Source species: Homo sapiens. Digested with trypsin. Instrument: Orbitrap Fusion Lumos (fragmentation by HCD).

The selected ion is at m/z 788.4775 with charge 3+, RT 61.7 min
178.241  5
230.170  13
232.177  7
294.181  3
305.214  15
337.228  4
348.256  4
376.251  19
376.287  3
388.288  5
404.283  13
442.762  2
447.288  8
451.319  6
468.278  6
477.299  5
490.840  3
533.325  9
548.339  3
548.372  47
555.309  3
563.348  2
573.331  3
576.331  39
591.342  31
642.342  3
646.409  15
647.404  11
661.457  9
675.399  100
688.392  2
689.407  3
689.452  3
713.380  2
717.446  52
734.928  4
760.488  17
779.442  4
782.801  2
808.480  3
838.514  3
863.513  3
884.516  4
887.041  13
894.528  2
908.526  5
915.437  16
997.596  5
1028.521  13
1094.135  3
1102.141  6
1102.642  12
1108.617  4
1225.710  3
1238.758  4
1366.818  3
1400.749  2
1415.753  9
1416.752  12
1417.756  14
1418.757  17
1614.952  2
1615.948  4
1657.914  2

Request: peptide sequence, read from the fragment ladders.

A neutral mass of 2362.411 Da follows from the precursor at m/z 788.4775 with charge 3+.

For the y series, read from the C-terminus and start from water plus a proton (19.018):
y1 451.319: +432.301 = K(+304.21)
y2 548.372: +97.053 = P
y? 1238.758: +690.386 = a stretch of undetermined residues
y? 1366.818: +128.060 = Q
Last y ion to MH+: 996.60 = a stretch of undetermined residues

Stepping through the b ions from the N-terminus, beginning from a proton (1.007):
b1 376.251: +375.244 = A with the terminal +304.21
b2 477.299: +101.048 = T
b3 591.342: +114.043 = N
b4 688.392: +97.050 = P
b6 884.516: +196.124 = possibly P + V
b7 997.596: +113.080 = L/I

Putting the steps together: (+304.21)-ATNP[196.124]LQ[690.386]PK(+304.21). This is not a full sequence. Mass does not tell L from I, so L stands for either.

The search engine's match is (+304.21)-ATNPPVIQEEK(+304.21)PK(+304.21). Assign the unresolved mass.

PV weighs 196.121, for the gap of 196.124.
EEK(+304.21) weighs 690.387, for the gap of 690.386.
The whole peptide comes to 2362.404 Da, against 2362.411 measured.

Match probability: 0.99
Peak identities: 294.181 -> internal-PPV, 305.214 -> intact tag, 348.256 -> a1, 376.251 -> b1, 451.319 -> y1, 477.299 -> b2, 490.840 -> y3²⁺, 548.372 -> y2, 563.348 -> a3, 573.331 -> b3-H2O, 591.342 -> b3, 675.399 -> y6-NH3²⁺, 688.392 -> b4, 782.801 -> prec-NH3³⁺, 838.514 -> y9²⁺, 884.516 -> b6, 887.041 -> y10²⁺, 908.526 -> b11²⁺, 997.596 -> b7, 1238.758 -> y5, 1366.818 -> y6